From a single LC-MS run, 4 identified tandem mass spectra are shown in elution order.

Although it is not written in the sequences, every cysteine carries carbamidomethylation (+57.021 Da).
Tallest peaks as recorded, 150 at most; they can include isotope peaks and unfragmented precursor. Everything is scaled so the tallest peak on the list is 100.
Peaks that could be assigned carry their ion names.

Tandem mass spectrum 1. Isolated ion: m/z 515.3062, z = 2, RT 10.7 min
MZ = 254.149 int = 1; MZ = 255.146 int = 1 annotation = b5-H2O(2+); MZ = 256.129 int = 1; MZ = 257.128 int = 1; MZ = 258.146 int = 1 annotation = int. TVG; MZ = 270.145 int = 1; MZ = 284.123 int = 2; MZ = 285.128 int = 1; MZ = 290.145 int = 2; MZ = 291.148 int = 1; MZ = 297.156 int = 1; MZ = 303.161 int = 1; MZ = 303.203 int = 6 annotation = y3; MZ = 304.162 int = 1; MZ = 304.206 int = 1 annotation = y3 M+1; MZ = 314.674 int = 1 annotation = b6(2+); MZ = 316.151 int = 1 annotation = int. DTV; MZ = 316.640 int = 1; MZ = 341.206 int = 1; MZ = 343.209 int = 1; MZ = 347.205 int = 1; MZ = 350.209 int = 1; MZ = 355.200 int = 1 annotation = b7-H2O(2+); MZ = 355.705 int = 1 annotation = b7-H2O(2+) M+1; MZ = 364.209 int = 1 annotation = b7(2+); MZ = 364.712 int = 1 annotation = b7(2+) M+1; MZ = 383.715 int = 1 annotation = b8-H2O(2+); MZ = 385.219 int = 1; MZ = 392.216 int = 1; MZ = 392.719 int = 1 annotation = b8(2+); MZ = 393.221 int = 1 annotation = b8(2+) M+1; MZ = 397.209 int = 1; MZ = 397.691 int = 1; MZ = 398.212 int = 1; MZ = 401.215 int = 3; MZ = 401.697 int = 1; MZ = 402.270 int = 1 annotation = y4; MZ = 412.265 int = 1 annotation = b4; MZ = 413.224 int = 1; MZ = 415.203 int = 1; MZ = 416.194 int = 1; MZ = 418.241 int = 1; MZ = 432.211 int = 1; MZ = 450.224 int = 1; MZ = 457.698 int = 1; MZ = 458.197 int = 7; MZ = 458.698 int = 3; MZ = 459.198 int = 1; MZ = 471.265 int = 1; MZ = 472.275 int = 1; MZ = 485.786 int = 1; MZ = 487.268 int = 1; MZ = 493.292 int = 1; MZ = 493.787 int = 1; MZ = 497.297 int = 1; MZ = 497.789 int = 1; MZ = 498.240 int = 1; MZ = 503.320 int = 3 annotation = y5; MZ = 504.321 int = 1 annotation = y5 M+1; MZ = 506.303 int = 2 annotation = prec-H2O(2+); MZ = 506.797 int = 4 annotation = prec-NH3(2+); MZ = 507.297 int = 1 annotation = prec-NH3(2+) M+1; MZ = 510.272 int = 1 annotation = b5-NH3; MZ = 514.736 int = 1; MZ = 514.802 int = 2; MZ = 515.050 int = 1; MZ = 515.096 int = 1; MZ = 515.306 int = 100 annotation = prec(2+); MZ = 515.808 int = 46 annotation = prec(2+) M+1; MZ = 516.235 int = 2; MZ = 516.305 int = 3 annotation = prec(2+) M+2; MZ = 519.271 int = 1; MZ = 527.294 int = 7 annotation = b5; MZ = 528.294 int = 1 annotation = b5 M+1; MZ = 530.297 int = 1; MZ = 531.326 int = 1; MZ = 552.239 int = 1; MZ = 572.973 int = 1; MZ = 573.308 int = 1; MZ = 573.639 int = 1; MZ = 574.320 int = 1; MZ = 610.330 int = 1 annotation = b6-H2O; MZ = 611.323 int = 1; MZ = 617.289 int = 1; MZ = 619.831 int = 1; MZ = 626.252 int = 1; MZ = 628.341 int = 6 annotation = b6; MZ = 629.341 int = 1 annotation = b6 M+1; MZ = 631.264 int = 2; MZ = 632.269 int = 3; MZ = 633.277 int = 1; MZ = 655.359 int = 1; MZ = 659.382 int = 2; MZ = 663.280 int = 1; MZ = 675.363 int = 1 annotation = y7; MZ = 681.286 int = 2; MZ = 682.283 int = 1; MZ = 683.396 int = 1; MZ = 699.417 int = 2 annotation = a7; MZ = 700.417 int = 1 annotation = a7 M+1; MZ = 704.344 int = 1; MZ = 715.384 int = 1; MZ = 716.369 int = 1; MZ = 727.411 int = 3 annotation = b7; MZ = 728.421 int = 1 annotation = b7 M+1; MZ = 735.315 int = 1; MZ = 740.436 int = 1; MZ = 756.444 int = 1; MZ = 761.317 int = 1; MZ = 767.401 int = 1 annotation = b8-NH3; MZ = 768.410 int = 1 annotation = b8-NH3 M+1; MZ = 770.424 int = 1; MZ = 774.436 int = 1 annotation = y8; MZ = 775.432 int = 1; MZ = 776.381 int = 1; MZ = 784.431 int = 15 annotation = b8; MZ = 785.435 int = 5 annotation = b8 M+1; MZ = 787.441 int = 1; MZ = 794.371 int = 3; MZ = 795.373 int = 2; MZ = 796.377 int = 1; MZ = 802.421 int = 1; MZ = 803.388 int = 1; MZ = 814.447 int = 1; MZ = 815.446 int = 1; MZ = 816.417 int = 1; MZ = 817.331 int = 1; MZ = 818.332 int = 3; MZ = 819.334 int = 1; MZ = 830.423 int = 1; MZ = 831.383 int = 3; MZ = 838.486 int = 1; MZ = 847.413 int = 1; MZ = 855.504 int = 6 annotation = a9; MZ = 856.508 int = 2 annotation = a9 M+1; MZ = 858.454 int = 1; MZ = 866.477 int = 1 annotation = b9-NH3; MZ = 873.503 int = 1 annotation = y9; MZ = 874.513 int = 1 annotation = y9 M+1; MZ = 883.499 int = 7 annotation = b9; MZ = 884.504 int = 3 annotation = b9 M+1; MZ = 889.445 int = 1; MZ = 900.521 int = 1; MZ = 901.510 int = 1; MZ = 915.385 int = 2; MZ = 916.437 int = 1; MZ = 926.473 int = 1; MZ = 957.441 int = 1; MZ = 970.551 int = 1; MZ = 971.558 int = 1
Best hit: RVVGDTVGVK
Confidence: high, 99%
Other candidates: none in contention
Formula: C44H80N14O14
Backbone bonds with an ion: 9 of 9
Protein match: Deoxyribose-phosphate aldolase (deoC, A0A7Y4IIG1)
Order taken from the database: none

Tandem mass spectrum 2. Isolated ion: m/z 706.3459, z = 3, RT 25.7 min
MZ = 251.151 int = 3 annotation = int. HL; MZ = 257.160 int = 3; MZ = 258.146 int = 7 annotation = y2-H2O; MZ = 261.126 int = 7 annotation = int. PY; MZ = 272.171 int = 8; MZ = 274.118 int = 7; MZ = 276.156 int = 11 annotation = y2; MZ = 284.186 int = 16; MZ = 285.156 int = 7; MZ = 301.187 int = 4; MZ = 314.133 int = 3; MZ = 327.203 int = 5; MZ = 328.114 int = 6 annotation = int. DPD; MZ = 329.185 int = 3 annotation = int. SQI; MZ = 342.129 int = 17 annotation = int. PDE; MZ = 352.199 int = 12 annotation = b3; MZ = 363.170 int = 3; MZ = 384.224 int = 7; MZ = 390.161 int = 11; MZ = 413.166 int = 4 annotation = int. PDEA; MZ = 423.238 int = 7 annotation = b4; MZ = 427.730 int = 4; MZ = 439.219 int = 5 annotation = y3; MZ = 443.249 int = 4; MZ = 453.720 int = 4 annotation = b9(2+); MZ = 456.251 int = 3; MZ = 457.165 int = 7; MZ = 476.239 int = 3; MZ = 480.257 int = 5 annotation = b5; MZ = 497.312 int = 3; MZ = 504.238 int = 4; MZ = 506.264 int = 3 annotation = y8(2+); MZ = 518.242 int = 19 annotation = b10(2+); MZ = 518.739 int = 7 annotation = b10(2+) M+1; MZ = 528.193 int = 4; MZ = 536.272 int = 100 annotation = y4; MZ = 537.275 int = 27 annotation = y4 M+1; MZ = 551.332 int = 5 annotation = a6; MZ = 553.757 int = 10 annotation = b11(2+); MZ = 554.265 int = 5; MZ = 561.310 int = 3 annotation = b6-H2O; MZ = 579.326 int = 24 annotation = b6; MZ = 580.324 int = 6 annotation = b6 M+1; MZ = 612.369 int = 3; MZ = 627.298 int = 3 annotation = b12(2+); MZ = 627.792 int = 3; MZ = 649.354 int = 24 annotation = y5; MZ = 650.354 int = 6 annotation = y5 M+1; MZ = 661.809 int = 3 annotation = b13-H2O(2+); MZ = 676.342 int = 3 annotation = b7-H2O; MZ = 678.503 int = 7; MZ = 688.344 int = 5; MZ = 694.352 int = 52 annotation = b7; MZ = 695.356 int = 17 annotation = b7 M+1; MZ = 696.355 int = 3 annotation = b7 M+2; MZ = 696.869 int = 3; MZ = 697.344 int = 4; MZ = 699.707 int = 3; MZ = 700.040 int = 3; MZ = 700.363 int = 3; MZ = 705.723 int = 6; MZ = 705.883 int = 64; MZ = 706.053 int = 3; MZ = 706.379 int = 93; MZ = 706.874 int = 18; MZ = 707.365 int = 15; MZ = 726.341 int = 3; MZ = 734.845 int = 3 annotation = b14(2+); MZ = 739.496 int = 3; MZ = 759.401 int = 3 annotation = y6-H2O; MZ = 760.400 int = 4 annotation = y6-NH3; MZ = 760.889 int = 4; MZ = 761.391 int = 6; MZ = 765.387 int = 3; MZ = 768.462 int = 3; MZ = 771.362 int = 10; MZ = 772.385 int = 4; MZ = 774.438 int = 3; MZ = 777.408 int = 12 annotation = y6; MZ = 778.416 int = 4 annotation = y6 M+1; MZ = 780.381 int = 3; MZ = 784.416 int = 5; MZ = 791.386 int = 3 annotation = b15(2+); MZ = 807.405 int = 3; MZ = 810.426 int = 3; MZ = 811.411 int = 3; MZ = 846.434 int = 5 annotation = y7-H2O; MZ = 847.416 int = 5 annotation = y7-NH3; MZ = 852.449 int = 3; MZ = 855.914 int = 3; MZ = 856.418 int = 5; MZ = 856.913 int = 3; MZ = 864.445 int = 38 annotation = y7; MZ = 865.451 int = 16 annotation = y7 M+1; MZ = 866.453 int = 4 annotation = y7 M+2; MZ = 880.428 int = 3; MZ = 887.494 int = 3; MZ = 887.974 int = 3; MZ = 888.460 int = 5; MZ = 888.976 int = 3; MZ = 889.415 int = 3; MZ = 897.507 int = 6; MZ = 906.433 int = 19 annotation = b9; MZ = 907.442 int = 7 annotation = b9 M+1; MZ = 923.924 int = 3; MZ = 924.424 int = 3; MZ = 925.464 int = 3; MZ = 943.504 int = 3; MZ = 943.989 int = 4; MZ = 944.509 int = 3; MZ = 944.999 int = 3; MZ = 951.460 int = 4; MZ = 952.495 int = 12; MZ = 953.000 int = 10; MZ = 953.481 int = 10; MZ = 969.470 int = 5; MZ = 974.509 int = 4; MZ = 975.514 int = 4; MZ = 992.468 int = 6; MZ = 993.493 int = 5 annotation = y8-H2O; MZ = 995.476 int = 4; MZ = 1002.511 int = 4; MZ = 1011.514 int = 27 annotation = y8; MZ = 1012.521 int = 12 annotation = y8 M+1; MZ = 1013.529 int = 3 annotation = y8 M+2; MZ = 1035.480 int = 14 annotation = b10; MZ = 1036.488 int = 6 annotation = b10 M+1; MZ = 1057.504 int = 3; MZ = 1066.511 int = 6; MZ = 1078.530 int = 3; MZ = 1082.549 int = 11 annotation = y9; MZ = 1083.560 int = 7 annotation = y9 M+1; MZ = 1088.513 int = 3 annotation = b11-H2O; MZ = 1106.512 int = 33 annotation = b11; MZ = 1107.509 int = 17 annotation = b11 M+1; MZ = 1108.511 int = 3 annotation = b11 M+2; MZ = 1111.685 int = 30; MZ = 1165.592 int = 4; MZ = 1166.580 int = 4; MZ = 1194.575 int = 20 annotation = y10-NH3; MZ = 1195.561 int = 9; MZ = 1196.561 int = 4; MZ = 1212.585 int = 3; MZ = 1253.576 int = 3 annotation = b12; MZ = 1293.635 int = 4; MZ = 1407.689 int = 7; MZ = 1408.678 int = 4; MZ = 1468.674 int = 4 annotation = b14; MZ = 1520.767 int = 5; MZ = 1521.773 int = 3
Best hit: THLAGVDPDEAFSQIPYEK
Confidence: high, 99%
Other candidates: none in contention
Formula: C95H141N23O32
Backbone bonds with an ion: 14 of 18
Order taken from the database: T1-L3, P8-D9, E18-K19
Likely also present: LVGGVAVINVGAATETEMKEK, charge 3, m/z 706.05; its peaks: 327.20 b4, 497.31 b6, 765.39 y6, 995.48 y8, 1066.51 y9, 1293.64 y12, 1407.69 y13, 1520.77 y14

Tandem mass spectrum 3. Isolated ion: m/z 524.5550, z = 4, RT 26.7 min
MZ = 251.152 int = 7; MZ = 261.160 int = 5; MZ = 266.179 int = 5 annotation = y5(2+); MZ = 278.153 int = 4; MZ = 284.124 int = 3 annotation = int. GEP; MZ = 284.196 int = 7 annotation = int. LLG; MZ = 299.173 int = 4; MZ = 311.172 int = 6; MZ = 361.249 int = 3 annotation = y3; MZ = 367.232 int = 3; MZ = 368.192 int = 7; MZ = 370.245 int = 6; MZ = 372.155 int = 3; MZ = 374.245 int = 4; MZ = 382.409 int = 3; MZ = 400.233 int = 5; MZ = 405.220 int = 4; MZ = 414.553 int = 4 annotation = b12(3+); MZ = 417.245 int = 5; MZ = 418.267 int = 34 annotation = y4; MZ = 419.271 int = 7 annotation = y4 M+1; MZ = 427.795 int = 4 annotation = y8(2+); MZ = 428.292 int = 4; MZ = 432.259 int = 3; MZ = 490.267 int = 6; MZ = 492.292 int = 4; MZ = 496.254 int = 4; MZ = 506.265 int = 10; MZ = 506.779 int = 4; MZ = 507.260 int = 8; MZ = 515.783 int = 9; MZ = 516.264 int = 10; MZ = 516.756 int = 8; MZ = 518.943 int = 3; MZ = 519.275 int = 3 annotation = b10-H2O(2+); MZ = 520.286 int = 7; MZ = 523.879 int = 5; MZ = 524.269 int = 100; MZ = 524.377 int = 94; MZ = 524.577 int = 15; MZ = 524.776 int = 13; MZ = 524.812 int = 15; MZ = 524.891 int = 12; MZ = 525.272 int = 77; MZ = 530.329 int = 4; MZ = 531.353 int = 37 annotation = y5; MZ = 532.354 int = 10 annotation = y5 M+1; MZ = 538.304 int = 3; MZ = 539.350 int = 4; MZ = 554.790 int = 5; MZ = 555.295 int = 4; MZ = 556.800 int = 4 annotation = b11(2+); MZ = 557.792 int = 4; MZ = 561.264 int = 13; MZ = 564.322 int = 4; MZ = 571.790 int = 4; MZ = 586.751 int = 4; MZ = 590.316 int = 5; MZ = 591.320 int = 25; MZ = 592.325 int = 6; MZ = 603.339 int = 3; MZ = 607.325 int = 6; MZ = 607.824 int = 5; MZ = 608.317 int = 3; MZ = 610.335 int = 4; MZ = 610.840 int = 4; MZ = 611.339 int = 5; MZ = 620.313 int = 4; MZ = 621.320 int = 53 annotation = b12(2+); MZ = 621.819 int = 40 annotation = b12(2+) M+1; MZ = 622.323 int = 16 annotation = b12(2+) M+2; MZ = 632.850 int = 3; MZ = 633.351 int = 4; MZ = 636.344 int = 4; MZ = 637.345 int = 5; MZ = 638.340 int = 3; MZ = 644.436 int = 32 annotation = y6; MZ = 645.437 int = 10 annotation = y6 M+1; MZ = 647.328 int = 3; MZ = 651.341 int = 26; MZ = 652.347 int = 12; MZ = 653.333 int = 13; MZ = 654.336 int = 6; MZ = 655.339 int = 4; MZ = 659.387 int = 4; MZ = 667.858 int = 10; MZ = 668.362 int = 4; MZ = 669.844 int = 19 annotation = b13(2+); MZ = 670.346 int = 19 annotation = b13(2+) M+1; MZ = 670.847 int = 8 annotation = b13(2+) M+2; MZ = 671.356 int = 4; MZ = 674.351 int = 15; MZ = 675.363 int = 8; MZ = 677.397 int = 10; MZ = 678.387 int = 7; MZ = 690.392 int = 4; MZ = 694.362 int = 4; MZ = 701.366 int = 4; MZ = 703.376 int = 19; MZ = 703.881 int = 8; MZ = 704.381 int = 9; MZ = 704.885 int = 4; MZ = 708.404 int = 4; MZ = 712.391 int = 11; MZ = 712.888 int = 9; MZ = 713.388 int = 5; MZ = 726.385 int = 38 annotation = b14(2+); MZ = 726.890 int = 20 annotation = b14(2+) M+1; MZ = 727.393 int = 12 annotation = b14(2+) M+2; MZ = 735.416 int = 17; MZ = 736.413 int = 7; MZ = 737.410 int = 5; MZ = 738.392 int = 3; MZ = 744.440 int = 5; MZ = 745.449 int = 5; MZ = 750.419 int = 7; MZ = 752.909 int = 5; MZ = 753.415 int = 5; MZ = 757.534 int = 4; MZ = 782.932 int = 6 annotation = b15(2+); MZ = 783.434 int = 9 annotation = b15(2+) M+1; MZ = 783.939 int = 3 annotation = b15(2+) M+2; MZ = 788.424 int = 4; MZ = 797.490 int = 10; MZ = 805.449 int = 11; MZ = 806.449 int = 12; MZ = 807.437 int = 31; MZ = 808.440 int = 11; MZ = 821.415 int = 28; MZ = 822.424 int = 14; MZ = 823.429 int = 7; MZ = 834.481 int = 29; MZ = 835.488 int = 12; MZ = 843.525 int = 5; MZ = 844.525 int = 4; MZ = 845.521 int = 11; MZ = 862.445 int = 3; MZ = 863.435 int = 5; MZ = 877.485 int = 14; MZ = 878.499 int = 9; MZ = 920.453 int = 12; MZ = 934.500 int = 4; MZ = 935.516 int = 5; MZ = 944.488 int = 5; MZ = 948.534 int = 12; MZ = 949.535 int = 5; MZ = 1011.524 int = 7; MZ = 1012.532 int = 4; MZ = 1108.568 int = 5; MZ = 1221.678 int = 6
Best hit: VMSEGKRPAVGEPLLLGITK
Confidence: fairly high, 90%
Other candidates: none in contention
Formula: C93H163N25O27S
Backbone bonds with an ion: 7 of 19
Protein match: DNA-directed RNA polymerase subunit beta' (rpoC, Q1D7U2)
Order taken from the database: V1-G11, I18-K20

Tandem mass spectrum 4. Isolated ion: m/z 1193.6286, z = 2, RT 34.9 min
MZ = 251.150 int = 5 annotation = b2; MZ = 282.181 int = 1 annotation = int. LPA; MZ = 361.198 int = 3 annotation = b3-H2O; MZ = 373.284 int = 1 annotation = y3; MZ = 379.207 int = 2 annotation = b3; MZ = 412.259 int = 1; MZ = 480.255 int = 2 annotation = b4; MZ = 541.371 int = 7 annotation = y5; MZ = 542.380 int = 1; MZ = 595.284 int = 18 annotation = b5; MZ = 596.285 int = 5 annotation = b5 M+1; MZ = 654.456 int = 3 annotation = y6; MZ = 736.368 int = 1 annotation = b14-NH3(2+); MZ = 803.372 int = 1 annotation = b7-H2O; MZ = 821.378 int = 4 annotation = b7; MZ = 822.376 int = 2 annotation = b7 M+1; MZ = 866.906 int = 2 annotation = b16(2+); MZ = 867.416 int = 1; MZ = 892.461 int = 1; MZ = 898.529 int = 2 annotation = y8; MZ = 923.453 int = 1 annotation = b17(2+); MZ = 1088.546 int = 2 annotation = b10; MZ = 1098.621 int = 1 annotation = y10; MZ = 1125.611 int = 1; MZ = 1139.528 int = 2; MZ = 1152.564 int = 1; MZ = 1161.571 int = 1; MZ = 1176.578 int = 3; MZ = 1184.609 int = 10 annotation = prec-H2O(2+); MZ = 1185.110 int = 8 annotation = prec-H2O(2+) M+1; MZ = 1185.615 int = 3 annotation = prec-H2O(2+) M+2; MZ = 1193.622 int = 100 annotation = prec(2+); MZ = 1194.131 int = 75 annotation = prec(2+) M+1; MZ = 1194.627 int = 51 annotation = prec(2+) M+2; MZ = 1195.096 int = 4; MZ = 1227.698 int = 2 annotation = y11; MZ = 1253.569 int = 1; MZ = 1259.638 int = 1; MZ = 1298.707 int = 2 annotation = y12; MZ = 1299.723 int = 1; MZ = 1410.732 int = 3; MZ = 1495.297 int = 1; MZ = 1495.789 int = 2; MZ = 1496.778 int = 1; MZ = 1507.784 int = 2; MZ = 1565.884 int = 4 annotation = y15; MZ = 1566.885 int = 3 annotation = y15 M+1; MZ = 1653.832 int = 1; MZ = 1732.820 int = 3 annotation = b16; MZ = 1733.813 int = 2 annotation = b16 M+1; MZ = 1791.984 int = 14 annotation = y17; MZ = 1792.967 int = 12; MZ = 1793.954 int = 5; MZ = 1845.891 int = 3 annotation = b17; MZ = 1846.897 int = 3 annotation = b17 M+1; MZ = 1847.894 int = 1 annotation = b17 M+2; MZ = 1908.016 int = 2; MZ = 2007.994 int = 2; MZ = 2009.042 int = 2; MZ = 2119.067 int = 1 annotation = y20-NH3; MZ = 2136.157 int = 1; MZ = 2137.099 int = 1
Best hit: HLQTDPEPAVAETVEDLPALIK
Confidence: high, 99%
Other candidates: none in contention
Formula: C106H172N26O36
Backbone bonds with an ion: 12 of 21
Protein match: histidine kinase (asgA476, Q50853)
Order taken from the database: H1-L2, P6-E7, P8-V10, T13-V14, E15-D16, P18-A19, L20-K22

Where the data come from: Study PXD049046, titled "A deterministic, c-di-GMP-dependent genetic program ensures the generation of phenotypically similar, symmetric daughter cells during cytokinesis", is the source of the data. Source organism: Myxococcus xanthus. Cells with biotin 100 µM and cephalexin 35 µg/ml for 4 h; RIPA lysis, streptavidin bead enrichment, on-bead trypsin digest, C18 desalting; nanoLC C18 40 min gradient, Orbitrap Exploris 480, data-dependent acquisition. The digesting enzyme was trypsin. Tandem mass spectra were obtained on Orbitrap Exploris 480 by means of HCD fragmentation.